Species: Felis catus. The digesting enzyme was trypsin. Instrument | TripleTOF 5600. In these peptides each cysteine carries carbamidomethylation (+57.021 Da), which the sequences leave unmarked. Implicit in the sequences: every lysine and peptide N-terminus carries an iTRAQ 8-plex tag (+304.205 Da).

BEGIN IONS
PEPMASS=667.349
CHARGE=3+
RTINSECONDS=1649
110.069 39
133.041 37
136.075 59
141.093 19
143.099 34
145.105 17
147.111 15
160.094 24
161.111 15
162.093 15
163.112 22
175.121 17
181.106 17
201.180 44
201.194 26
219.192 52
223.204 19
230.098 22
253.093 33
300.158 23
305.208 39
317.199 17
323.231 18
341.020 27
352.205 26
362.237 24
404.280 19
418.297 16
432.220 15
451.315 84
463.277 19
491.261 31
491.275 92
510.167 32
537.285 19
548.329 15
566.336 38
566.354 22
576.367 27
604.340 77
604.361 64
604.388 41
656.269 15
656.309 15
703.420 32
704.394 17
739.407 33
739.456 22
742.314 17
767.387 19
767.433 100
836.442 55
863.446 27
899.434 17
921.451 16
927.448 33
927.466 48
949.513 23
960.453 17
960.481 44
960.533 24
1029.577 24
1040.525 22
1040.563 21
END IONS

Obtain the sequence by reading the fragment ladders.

Precursor record: m/z 667.349 | charge 3+ | neutral mass 1999.025 Da.

y ions read from the C-terminal end; the starting point is water plus a proton (19.018):
y1 451.315: +432.297 = K(+304.21)
y2 566.354: +115.039 = D
y4 863.446: +297.092 = a gap that fits C(+57.02) + H (order open)
y5 960.481: +97.035 = P
MH+ - last y ion: 1039.55 = a gap of unknown composition

In the b series, reading runs from the N-terminus and begins at a proton (1.007):
b1 362.237: +361.230 = G with the terminal +304.21
b2 491.275: +129.038 = E
b3 604.361: +113.086 = L/I
b4 767.433: +163.072 = Y
b5 927.448: +160.015 = C(+57.02)
b6 1040.525: +113.077 = L/I

What the steps support is GELYCLP[297.092 Da]DK; they leave the rest open. L is written for L/I.

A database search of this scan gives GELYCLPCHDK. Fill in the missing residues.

C[Carbamidomethyl]H accounts for the 297.092 gap (calc. 297.090).
The whole peptide comes to 1999.012 Da, against 1999.025 measured.

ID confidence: 90%
Peak annotations: 451.32 (y1) | 566.35 (y2) | 352.21 (y3^2+) | 863.45 (y4) | 432.22 (y4^2+) | 960.48 (y5) | 537.29 (y6^2+) | 362.24 (b1) | 491.28 (b2) | 604.36 (b3) | 767.43 (b4) | 927.45 (b5) | 1040.53 (b6) | 548.33 (y2-18) | 463.28 (a2) | 576.37 (a3) | 110.07 (H immonium) | 136.08 (Y immonium)